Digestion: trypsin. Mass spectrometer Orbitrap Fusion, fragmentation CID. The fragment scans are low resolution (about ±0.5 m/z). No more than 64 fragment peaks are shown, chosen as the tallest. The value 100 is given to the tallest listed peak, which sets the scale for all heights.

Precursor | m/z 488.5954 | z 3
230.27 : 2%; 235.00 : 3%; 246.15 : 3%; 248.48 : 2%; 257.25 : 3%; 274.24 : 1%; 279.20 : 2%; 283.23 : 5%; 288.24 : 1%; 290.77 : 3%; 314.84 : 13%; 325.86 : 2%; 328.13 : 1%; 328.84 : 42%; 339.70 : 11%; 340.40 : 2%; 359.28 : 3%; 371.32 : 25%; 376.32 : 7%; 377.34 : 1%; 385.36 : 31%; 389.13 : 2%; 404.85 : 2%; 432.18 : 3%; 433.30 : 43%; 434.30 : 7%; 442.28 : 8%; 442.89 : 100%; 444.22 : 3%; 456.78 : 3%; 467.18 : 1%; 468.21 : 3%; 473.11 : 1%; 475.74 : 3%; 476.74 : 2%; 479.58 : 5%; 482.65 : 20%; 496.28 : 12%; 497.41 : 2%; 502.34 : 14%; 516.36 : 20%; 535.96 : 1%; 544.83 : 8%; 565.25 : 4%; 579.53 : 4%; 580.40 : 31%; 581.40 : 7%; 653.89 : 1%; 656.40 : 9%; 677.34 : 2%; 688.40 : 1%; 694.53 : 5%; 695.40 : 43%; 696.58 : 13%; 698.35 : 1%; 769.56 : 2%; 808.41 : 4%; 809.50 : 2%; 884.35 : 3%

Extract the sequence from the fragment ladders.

The precursor sits at m/z 488.5954 with charge 3+, so the neutral mass is 1462.764 Da.

Take water plus a proton (19.018) as the start and read the y series from the C-terminus:
y1 376.32: +357.30 = K(+229.16)
y2 433.30: +56.98 = G
y3 580.40: +147.10 = F
y4 695.40: +115.00 = D
y5 808.41: +113.01 = L/I
Subtracting the last y ion from MH+: 655.36 = residues not identified by this step

With a proton (1.007) as the starting point, the b ladder from the N-terminus reads:
b2 496.28: +495.27 = perhaps E + H, after taking off the terminal +229.16 (order unknown)
b3 656.40: +160.12 = C(+57.02)
b5 884.35: +227.95 = perhaps D + L/I, or E + V, or M + P, or N + N (order unknown)
Gap between the last b ion and the whole peptide (MH+, less water): 561.41 = residues not identified by this step

What the steps support is [495.27]C[Carbamidomethyl]LDFGK[TMT6plex]; they leave the rest open. Each L may be isoleucine.

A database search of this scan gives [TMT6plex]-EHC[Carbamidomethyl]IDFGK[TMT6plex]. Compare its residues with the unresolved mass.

Gap 495.27 -> [TMT6plex]-EH (495.264)
Peptide mass: 1462.764 Da (calculated).

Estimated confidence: 99%
Fragment ions: y1 at 376.32, y2 at 433.30, y3 at 580.40, y3^2 at 290.77, y4 at 695.40, y5 at 808.41, b2 at 496.28, b3 at 656.40, b3^2 at 328.84, b4^2 at 385.36, b5 at 884.35, b5^2 at 442.89, b6^2 at 516.36, a2 at 468.21, precursor-H2O^3 at 482.65, y1 13C at 377.34, y2 13C at 434.30, b2 13C at 497.41, y3 13C at 581.40, y4 13C at 696.58, y5 13C at 809.50